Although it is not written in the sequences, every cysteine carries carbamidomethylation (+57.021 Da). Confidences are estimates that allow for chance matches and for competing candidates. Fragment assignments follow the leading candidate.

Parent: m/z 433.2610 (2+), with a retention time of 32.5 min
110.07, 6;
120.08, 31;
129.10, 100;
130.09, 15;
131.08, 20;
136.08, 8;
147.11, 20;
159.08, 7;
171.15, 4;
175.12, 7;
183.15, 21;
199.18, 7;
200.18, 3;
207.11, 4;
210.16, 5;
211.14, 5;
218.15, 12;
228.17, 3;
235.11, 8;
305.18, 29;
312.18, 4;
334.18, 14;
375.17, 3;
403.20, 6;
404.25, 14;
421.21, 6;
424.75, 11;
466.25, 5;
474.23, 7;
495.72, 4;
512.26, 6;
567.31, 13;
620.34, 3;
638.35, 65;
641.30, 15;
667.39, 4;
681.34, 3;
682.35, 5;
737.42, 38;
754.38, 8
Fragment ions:
y1 +K: 147.11
y2 +A: 218.15
y3 +S: 305.18
y4 +V: 404.25
y5 +Y: 567.31
y6 +A: 638.35
y7 +V: 737.42
b2 +KV: 228.17
y1-H2O: 129.10
y1-NH3: 130.09
y6-H2O: 620.34
b2-H2O: 210.16
b2-NH3: 211.14
a2: 200.18
precursor-NH3++: 424.75
internal SA-CO: 131.08
internal SA: 159.08
internal AY-CO: 207.11
internal AY: 235.11
internal VAY: 334.18
internal AYVS: 421.21
immonium Y: 136.08
Peptide candidates:
  KVAYVSAK (prob. 99%)
Molecular formula: C40H68N10O11; Precursor mass error: +0.6 ppm; Intensity explained: 73%; Backbone bonds with an ion: 7 of 7; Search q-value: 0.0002; Cleavage: one end was not made by the enzyme

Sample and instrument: The protease used was trypsin. Acquisition: HCD on Orbitrap Exploris 480.